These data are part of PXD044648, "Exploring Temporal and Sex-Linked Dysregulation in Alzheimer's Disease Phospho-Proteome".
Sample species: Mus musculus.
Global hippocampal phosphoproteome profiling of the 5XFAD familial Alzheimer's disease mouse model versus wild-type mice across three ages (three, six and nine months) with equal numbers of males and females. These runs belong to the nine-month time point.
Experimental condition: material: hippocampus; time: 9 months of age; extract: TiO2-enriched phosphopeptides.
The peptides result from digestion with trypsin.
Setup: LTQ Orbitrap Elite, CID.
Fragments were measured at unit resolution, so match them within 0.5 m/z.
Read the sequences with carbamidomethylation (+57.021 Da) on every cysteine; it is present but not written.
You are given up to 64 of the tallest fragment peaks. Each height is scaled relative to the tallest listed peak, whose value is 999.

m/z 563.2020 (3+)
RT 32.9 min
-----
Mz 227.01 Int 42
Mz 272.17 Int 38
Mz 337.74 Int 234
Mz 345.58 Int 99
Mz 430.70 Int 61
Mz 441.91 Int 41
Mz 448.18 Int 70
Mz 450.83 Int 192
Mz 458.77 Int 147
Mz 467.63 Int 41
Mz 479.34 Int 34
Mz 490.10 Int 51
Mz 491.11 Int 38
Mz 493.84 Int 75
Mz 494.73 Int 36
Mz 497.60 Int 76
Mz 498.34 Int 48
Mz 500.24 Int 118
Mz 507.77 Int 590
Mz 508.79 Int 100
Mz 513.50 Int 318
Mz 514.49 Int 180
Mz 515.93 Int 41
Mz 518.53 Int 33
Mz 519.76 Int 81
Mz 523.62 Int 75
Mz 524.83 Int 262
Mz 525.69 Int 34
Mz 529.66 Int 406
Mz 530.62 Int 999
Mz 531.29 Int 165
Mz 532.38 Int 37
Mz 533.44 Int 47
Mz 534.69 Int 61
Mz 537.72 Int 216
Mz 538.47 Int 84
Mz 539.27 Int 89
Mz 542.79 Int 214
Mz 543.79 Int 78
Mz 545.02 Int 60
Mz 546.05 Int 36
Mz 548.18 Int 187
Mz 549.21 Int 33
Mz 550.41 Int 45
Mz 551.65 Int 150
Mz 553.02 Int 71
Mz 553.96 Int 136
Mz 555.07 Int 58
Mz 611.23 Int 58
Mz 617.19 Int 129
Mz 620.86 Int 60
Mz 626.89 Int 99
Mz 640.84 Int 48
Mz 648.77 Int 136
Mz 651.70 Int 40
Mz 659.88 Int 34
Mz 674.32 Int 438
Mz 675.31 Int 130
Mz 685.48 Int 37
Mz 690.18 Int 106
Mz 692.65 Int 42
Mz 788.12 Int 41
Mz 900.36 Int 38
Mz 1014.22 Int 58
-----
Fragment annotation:
448.18,y(4)
674.32,y(6) +PE
337.74,y(6)++
900.36,y(8) +PE
450.83,y(8)++
788.12,b(5)
1014.22,b(7) +PE
507.77,b(7)++
620.86,b(9)++ +PE
648.77,y(11)-H3PO4++
690.18,b(5)-H3PO4
345.58,b(5)-H3PO4++
458.77,b(7)-H3PO4++
530.62,precursor-H3PO4+++
675.31,y(6) isotope
Possible sequences:
1. RHS(ph)CS(ph)PEPEEGSR	99%
Theoretical neutral mass: 1686.5859 Da; Precursor mass error: -1.0 ppm; Backbone bonds with an ion: 3 of 12; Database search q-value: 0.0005; From protein: Cullin-9 (Cul9, Q80TT8); Location: 590-602; Organism: Mus musculus; Neutral mass: 1686.584 Da; Residues whose order the peaks leave open: R1-S5, P6-E7, P8-E9, E10-R13